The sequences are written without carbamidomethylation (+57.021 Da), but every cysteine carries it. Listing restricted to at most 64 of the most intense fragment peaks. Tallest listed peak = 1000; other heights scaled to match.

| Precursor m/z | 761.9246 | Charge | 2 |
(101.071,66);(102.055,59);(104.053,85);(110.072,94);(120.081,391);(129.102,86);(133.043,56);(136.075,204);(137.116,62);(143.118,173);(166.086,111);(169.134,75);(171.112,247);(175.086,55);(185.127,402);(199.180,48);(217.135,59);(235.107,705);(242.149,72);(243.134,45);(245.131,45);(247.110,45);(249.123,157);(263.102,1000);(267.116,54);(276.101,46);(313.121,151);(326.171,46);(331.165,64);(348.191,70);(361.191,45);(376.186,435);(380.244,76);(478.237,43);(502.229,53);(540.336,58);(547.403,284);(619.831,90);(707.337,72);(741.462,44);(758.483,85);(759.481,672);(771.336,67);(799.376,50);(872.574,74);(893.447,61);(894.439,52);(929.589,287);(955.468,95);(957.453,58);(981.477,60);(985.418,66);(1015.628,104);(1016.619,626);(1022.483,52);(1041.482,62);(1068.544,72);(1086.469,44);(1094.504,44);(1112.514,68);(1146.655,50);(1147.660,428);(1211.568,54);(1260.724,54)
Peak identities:
- y1, 185.127
- y4, 547.403
- y6, 759.481
- y6^2, 380.244
- y8, 929.589
- y9, 1016.619
- y10, 1147.660
- b2, 263.102
- b3, 376.186
- a2, 235.107
- a3, 348.191
- int(GL-CO), 143.118
- int(GL), 171.112
- int(LM-CO), 217.135
- int(LM), 245.131
- int(MSG), 276.101
- int(LPD), 326.171
- Imm-M, 104.053
- Imm-F, 120.081
Best hit: DFLMSGLPDLLK(+8.01)R(+10.01) - 99%
Molecular formula: C56[13C]12H113N11[15N]6O19S
Precursor mass error: +0.2 ppm
Bonds covered: 7 of 12
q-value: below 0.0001
Source protein: ATPase family AAA domain-containing protein 5 (ATAD5, Q96QE3)
Protein positions: 836-848

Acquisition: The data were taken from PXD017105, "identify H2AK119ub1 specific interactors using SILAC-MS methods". The sample under study is from Homo sapiens. Experimental condition: strain: HEK293T; material: nuclear extract pull-down; extract: mononucleosome pull-down, in-gel digest; bait: H2AK119ub1 mononucleosome and unmodified H2A mononucleosome mixed. The peptides result from digestion with trypsin. Instrument = Q Exactive; fragmentation = HCD.